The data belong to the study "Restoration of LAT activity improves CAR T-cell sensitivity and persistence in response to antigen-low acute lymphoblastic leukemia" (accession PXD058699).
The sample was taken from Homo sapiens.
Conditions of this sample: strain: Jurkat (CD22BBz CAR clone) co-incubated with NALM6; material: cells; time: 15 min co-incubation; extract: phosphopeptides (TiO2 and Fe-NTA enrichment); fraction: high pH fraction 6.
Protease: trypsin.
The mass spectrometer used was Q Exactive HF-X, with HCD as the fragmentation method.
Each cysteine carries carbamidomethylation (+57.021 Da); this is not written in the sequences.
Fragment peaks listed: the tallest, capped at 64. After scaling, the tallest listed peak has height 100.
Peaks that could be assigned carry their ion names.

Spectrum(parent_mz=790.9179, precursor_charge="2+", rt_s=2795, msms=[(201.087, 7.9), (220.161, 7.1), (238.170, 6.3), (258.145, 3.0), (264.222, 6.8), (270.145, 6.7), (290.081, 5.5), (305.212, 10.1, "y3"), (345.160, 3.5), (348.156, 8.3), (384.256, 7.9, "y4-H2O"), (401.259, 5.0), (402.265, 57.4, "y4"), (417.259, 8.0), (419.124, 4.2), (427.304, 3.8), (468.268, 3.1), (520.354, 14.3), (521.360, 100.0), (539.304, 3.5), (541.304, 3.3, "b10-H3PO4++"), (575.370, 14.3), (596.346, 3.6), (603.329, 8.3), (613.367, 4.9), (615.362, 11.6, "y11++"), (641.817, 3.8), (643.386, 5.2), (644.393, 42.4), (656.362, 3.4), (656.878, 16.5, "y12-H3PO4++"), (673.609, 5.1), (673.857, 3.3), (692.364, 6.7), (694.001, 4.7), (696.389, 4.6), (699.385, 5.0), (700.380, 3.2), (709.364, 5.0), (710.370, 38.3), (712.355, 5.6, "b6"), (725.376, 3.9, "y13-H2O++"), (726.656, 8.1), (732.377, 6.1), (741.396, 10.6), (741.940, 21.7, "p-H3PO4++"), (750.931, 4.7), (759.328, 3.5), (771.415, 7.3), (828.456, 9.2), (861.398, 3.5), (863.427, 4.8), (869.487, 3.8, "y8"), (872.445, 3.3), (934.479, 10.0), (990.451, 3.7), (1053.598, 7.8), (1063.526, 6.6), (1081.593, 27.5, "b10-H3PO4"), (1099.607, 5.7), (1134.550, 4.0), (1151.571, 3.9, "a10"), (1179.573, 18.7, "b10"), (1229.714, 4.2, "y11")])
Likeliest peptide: IGT[Phospho]PTR[Label:13C(6)]PCPLPPGK[Label:2H(4)] [likely]